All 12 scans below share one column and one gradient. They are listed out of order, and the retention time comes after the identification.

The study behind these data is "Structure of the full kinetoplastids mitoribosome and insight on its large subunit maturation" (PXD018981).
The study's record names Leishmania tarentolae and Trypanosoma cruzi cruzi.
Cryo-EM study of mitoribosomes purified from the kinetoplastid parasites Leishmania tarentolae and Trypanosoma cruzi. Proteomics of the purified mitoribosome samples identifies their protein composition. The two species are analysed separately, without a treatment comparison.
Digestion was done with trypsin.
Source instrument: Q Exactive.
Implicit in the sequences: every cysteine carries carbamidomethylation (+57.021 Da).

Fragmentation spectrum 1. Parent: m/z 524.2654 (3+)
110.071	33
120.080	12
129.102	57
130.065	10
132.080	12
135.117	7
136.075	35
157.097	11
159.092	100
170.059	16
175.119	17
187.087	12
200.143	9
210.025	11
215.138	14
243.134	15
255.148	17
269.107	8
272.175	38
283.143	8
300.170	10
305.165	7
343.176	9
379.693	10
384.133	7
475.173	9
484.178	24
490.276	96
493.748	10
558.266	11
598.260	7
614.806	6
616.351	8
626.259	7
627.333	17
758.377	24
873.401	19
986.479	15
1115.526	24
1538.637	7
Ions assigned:
110.071,H immonium
120.080,F immonium
129.102,a2
157.097,b2
159.092,W immonium
175.119,y1
215.138,internal IE-CO
243.134,internal IE
269.107,internal MH
272.175,internal WI-CO
300.170,internal WI
343.176,b3
379.693,y6^2
384.133,internal DMH
490.276,y4
493.748,y8^2
558.266,y9^2
614.806,y10^2
627.333,y5
758.377,y6
873.401,y7
986.479,y8
1115.526,y9
Proposed peptide: GVWIELDMHPAFR
Conf.: 0.99
Eluted at 130.9 min

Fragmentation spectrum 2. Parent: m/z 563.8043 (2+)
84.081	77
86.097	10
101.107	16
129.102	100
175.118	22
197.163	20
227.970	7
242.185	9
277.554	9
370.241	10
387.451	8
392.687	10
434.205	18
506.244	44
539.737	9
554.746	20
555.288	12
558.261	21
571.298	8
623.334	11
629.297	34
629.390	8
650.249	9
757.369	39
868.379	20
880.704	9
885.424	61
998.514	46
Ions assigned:
84.081,K-NH3 immonium
86.097,L/I immonium
101.107,a1
175.118,y1
242.185,b2
370.241,b3
555.288,precursor-NH3^2
558.261,y4
629.297,y5
757.369,y6
868.379,y7-NH3
885.424,y7
998.514,y8
Proposed peptide: KLQQAYYGR
Conf.: 0.99
Eluted at 38.3 min

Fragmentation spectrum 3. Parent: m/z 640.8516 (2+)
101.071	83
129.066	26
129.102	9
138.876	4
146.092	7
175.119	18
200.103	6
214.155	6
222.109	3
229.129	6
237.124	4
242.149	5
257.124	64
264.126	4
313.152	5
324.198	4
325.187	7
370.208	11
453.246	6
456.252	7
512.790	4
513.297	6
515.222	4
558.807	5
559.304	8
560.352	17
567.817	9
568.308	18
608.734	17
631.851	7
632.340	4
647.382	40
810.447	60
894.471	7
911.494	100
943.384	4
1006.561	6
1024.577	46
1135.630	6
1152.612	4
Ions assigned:
101.071,a2
129.066,b2
175.119,y1
200.103,internal AQ
214.155,internal QL-CO
229.129,a3
242.149,internal QL
257.124,b3
324.198,y6^2
370.208,b4
453.246,b5-H2O
456.252,y8^2
512.790,y9^2
560.352,y5
567.817,y10-H2O^2
568.308,y10-NH3^2
631.851,precursor-H2O^2
632.340,precursor-NH3^2
647.382,y6
810.447,y7
894.471,y8-NH3
911.494,y8
1006.561,y9-H2O
1024.577,y9
Proposed peptide: GAQLTYSGTVKR
Conf.: 0.99
Eluted at 46.2 min

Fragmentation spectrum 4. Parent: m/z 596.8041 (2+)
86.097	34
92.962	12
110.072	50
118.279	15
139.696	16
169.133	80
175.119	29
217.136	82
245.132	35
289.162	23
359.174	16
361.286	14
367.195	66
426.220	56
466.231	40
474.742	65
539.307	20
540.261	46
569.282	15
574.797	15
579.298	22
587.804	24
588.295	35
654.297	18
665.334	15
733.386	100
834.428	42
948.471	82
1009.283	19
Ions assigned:
86.097,L/I immonium
110.072,H immonium
175.119,y1
217.136,a2
245.132,b2
289.162,y2
359.174,b3
367.195,y6^2
426.220,y3
466.231,y8-NH3^2
474.742,y8^2
539.307,y4
540.261,y9^2
579.298,y5-NH3
587.804,precursor-H2O^2
588.295,precursor-NH3^2
654.297,b6
733.386,y6
834.428,y7
948.471,y8
Proposed peptide: LMNTHGIHNR
Conf.: 0.99
Eluted at 24.4 min

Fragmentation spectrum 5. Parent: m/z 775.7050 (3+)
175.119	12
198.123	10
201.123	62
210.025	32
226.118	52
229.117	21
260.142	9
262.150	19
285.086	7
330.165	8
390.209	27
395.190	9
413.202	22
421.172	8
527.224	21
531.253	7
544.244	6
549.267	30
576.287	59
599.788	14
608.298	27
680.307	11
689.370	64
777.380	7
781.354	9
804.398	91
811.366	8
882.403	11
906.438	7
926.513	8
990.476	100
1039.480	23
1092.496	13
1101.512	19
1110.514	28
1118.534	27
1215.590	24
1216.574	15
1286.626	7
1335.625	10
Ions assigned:
175.119,y1
198.123,internal PQ-CO
201.123,a2
226.118,internal PQ
229.117,b2
260.142,internal MK
262.150,y2
330.165,b3
390.209,y3
413.202,b4-H2O
421.172,internal SFDA
527.224,internal PQWD
544.244,b5-H2O
576.287,y4
599.788,y9-NH3^2
608.298,y9^2
689.370,y5
777.380,b7
804.398,y6
906.438,b8-H2O
990.476,y7
1039.480,b9
1092.496,b10-H2O
1101.512,y8-NH3
1110.514,b10
1118.534,y8
1215.590,y9
1286.626,y10
1335.625,b12
Proposed peptide: DLTTMKSFDAPQWDLWQSR
Conf.: 0.99
Eluted at 134.3 min

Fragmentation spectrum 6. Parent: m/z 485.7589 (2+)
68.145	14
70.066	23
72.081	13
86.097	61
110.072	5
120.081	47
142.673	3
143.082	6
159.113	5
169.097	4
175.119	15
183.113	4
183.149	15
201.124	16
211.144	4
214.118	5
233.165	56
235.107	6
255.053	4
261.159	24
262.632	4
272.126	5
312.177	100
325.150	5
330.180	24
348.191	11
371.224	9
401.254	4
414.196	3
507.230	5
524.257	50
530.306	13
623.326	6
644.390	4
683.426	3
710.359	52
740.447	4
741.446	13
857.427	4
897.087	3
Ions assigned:
70.066,P immonium
72.081,V immonium
86.097,L/I immonium
110.072,H immonium
120.081,F immonium
175.119,y1
233.165,a2
235.107,internal FS
261.159,b2
262.632,y4^2
312.177,y2
330.180,b3-H2O
348.191,b3
507.230,y4-NH3
524.257,y4
623.326,y5
710.359,y6
857.427,y7
Proposed peptide: LFSVPDHR
Conf.: 0.99
Eluted at 62.1 min

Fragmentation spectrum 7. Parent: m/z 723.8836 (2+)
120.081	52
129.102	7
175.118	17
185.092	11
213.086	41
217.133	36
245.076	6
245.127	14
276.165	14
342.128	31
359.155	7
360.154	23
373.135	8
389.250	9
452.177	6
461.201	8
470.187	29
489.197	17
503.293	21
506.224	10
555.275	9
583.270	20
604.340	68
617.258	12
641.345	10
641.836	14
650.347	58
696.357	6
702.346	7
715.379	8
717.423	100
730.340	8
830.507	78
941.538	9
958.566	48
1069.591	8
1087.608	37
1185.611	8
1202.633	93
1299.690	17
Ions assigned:
120.081,F immonium
175.118,y1
185.092,internal PD-CO
213.086,internal PD
217.133,a2
245.076,internal DE
245.127,b2
276.165,y2
342.128,internal PDE
360.154,b3
373.135,internal DEQ
389.250,y3
461.201,a4
470.187,internal PDEQ
489.197,b4
503.293,y4
583.270,internal PDEQL
604.340,y5
617.258,b5
641.345,y11-H2O^2
641.836,y11-NH3^2
650.347,y11^2
696.357,internal PDEQLL
702.346,a6
717.423,y6
730.340,b6
830.507,y7
941.538,y8-NH3
958.566,y8
1069.591,y9-H2O
1087.608,y9
1185.611,y10-NH3
1202.633,y10
1299.690,y11
Proposed peptide: FPDEQLLTNLTR
Conf.: 0.99
Eluted at 130.7 min

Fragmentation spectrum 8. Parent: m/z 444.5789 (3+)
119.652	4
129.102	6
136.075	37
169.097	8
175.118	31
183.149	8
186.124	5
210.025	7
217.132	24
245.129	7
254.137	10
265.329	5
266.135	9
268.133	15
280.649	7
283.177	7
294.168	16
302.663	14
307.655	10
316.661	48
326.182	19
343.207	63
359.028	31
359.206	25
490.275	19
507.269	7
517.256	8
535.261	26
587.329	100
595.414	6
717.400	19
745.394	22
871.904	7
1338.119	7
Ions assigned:
136.075,Y immonium
169.097,internal PA
175.118,y1
217.132,internal PF-CO
245.129,internal PF
268.133,b4^2
294.168,y5^2
307.655,b5-H2O^2
316.661,b5^2
326.182,y3-NH3
343.207,y3
490.275,y4
517.256,b4-H2O
535.261,b4
587.329,y5
717.400,a6
745.394,b6
Proposed peptide: YNRTPLPFPAR
Conf.: 0.99
Eluted at 78.5 min

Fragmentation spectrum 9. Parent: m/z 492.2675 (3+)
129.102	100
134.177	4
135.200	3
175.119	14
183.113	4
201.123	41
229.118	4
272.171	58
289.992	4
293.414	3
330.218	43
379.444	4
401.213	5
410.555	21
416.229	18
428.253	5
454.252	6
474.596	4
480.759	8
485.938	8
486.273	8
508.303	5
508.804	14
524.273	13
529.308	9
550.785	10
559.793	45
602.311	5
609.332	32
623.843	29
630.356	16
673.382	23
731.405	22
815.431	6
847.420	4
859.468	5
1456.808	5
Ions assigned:
175.119,y1
201.123,a2
229.118,b2
272.171,y2
401.213,y3
416.229,y11^3
428.253,b4
480.759,y8^2
524.273,y9^2
529.308,y4
550.785,y10-H2O^2
559.793,y10^2
602.311,b11^2
623.843,y11^2
630.356,y5
731.405,y6
859.468,y7
Proposed peptide: DLKASTQTTKEPR
Conf.: 0.99
Eluted at 27.9 min

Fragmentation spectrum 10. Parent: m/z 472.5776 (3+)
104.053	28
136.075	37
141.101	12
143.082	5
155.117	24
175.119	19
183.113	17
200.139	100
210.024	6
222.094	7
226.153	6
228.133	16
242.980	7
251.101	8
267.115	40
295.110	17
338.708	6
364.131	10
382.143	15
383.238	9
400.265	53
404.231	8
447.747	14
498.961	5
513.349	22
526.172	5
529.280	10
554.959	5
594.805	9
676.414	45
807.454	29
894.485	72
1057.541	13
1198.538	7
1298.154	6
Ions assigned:
104.053,M immonium
136.075,Y immonium
175.119,y1
200.139,a2
226.153,internal PK
228.133,b2
251.101,internal YS
267.115,internal MY-CO
295.110,internal MY
338.708,y5^2
364.131,internal MYS-H2O
382.143,internal MYS
383.238,y3-NH3
400.265,y3
404.231,y6^2
447.747,y7^2
513.349,y4
529.280,y8^2
594.805,y9^2
676.414,y5
807.454,y6
894.485,y7
1057.541,y8
Proposed peptide: NIMYSMYLPKR
Conf.: 0.99
Eluted at 99.4 min

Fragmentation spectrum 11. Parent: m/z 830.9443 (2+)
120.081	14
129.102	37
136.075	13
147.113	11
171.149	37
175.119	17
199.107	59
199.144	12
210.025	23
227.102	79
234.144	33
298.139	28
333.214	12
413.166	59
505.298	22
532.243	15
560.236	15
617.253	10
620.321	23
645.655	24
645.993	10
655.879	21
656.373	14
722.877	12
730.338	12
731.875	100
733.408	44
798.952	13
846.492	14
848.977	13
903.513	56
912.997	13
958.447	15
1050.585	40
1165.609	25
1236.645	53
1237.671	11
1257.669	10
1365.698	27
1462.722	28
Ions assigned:
120.081,F immonium
129.102,y1-H2O
147.113,y1
171.149,a2
199.107,internal PE-CO
199.144,b2
227.102,internal PE
234.144,y2
298.139,internal PEA
333.214,y3
413.166,internal PEAD
505.298,y5
560.236,internal PEADF
617.253,internal PEADFG
620.321,y6
731.875,y14^2
733.408,y7
846.492,y8
903.513,y9
1050.585,y10
1165.609,y11
1236.645,y12
1365.698,y13
Proposed peptide: VVPEADFGILDTAVSK
Conf.: 0.99
Eluted at 129.3 min

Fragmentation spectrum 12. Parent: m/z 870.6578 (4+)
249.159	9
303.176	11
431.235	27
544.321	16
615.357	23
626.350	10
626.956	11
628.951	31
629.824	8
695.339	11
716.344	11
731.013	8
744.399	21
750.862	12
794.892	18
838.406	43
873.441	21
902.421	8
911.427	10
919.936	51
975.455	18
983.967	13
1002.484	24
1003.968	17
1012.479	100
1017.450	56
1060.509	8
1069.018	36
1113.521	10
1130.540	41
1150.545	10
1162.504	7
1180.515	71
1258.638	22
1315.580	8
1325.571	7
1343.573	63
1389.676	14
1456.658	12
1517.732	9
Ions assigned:
303.176,y2
431.235,y3
544.321,y4
615.357,y5
629.824,y10^2
695.339,y11^2
716.344,b6
744.399,y6
750.862,y12-NH3^2
794.892,y13^2
838.406,y14^2
873.441,y7
902.421,b7
911.427,y15-NH3^2
919.936,y15^2
975.455,y16-NH3^2
983.967,y16^2
1002.484,y8
1003.968,y17-NH3^2
1012.479,y17^2
1017.450,b8
1060.509,y18-NH3^2
1069.018,y18^2
1113.521,y9-NH3
1130.540,y9
1150.545,y19^2
1162.504,b9-H2O
1180.515,b9
1258.638,y10
1315.580,a10
1325.571,b10-H2O
1343.573,b10
1389.676,y11
1456.658,b11
1517.732,y12
Proposed peptide: KLSEEEWDYYLGQYSAQMKQEEEAIQQR
Conf.: 0.99
Eluted at 133.0 min